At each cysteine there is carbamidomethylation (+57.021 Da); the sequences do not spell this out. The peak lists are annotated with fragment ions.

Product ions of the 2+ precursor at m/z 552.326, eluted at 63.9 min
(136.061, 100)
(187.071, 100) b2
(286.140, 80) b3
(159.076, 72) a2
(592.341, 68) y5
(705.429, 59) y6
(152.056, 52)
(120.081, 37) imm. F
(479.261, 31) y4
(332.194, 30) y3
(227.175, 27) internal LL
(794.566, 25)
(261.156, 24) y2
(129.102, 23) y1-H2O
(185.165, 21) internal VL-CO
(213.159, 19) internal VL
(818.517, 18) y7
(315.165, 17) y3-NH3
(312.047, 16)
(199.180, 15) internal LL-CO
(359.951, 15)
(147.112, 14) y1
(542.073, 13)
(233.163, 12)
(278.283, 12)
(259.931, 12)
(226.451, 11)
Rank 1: DAVLLLFANK
Estimated confidence: 0.99
Elemental formula: C52H86N12O14
Backbone bonds with an ion: 8 of 9
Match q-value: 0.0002
Order not fixed by the main ion series: D1-A2

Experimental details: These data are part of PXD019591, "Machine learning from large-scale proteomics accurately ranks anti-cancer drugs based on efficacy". Biological source: Homo sapiens. Recorded for this sample: material: cancer cell line. Digested with trypsin. The spectra were recorded on Q Exactive Plus.